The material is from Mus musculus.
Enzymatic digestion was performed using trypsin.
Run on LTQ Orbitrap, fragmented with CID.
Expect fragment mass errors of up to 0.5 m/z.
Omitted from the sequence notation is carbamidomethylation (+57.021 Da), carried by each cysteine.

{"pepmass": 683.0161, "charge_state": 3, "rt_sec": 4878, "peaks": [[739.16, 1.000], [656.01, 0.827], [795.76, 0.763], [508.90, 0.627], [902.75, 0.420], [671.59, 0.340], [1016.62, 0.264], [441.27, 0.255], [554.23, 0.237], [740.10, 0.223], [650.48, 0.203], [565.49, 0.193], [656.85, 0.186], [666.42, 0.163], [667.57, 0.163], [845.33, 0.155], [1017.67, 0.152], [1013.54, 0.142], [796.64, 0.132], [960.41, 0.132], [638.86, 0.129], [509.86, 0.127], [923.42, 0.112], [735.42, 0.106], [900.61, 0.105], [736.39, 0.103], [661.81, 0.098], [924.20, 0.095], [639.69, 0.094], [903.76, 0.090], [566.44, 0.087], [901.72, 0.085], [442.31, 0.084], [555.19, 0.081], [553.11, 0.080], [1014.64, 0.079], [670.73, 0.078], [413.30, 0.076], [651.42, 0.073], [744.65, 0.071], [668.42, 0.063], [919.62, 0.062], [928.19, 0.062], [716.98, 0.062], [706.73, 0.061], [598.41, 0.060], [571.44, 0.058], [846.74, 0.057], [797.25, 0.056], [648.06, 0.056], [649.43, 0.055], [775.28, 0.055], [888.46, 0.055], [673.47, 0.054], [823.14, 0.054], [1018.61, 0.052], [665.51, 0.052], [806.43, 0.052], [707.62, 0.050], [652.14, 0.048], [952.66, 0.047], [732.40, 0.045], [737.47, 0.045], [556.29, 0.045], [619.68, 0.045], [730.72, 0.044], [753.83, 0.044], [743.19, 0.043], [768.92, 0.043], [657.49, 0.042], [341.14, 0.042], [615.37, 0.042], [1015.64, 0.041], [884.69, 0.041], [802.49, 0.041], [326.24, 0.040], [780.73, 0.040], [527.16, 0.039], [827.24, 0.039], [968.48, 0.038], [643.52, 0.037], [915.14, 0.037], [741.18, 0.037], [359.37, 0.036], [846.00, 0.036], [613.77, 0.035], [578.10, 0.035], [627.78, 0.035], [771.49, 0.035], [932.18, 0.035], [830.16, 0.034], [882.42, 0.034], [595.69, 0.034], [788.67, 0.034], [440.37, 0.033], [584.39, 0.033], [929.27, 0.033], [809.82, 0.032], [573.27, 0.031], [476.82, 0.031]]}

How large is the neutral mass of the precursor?
A neutral mass of 2046.026 Da follows from (m/z − 1.00728) × 3.

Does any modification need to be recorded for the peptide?
Yes, the peptide carries oxidation on M14.

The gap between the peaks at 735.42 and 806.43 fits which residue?
The distance between the peaks is 71.01, which fits the residue mass of alanine (A), 71.04.

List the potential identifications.
1. QDDVLISFLPLAHM[+15.9949]FER	confident, 99%

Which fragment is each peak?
{"y4": 598.41, "y5 +H": 735.42, "y6 +A": 806.43, "y8 +PL": 1016.62, "y8 2+": 508.90, "y9 2+ +L": 565.49, "y10 2+ +F": 638.86, "y12 2+ +IS": 739.16, "y13 2+ +L": 795.76, "y14 2+ +V": 845.33, "y15 2+ +D": 902.75, "y16 2+ +D": 960.41, "b7": 771.49, "b5-NH3": 554.23, "b6-H2O": 666.42, "b9-H2O": 1013.54, "b5-NH3 isotope": 555.19, "b9-H2O isotope": 1014.64, "y8 isotope": 1017.67}

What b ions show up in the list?
b7.

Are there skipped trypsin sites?
There are none.

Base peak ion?
Identity of m/z 739.16: y12 2+ - the last 12 residues (ISFLPLAHMFER), charge 2+.

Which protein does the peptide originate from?
Long-chain-fatty-acid--CoA ligase 6 (Acsl6, Q91WC3), residues 312 to 328.